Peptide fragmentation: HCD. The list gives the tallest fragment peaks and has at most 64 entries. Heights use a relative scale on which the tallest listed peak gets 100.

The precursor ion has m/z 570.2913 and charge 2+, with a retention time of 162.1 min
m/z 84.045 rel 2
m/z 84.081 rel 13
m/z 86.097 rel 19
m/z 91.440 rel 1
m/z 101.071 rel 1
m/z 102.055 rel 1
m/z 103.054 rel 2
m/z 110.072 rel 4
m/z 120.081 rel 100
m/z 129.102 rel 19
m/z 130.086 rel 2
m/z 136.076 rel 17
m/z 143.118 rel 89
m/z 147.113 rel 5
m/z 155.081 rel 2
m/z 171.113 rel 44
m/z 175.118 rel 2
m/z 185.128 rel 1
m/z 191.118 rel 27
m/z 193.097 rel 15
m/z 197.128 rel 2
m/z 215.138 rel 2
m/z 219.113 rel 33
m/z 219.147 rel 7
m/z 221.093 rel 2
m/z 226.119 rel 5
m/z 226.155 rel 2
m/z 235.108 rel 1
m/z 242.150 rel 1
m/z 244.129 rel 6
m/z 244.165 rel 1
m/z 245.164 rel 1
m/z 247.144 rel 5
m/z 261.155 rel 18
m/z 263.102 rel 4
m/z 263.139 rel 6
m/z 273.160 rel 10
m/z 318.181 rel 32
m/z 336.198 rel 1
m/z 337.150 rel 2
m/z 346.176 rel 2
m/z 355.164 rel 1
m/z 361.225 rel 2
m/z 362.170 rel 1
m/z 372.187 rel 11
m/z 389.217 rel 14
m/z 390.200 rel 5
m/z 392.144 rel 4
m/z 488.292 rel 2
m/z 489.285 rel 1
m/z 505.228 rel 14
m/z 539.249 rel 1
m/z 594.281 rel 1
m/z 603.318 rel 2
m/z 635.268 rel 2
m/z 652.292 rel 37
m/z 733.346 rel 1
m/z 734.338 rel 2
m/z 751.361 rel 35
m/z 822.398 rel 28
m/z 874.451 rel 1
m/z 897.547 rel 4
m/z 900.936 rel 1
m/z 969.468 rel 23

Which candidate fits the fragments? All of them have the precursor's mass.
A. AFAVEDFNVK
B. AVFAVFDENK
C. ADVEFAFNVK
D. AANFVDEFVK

B

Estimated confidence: almost certain
Fragment assignments:
120.081	immonium F
143.118	a(2)
171.113	b(2)
652.292	y(5)
751.361	y(6)
219.113	internal FA
318.181	b(3)
822.398	y(7)
191.118	internal FA-28
969.468	y(8)
129.102	y(1)-18
261.155	y(2)
505.228	y(4)
389.217	b(4)
84.081	immonium K-17
372.187	y(3)-18
219.147	internal VF-28
244.129	y(2)-17
147.113	y(1)
390.200	y(3)
247.144	internal VF
263.102	internal FD
392.144	internal FDE
361.225	a(4)
130.086	y(1)-17
84.045	immonium E-18
635.268	y(5)-17
734.338	y(6)-17
733.346	y(6)-18
235.108	internal FD-28
102.055	immonium E
362.170	internal VFD